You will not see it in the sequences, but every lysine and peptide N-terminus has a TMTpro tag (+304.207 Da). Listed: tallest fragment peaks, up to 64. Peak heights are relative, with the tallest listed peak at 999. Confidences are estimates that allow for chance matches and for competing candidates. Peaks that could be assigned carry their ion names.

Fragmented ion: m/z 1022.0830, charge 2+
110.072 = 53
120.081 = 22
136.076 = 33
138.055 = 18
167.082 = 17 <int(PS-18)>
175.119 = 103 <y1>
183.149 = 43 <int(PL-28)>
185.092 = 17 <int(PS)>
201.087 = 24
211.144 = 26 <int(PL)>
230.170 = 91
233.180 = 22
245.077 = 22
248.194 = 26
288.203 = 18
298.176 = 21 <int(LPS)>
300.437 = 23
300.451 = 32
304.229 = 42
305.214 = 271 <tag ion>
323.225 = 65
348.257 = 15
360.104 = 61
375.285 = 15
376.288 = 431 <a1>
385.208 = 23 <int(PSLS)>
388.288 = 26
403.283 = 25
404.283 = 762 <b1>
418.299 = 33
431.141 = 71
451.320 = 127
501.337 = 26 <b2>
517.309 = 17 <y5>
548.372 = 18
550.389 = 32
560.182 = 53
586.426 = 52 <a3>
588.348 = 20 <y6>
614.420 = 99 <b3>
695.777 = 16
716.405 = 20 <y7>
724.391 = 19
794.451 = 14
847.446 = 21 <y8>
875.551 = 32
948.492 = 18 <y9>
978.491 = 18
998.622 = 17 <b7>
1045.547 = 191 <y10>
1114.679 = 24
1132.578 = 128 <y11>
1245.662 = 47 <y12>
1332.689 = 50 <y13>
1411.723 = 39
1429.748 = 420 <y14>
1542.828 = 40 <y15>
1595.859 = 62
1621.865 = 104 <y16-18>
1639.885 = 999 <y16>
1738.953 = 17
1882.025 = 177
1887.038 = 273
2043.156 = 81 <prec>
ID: VPLPSLSPTMQAGTIAR
Certainty: very strong, 99%
PTMs: only the fixed ones
Formula: C84[13C]7H156N22[15N]2O26S
Calculated mass: 2042.1519 Da
Bonds covered: 13 of 16
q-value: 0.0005
From protein: Dihydrolipoyllysine-residue acetyltransferase component of pyruvate dehydrogenase complex, mitochondrial (DLAT, P10515)
Protein positions: 94-110

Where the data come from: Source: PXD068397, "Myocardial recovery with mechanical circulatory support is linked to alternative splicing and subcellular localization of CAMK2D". The sample is from Homo sapiens. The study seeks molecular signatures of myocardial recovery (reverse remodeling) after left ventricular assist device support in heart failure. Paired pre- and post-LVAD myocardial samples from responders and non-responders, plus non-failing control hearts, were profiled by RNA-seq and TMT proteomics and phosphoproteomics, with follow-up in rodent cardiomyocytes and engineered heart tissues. Proteins were proteolysed with trypsin. The spectra were recorded on Q Exactive HF-X. These are deconvoluted peaks, so an ion of higher charge, the precursor included, can appear at its 1+ m/z.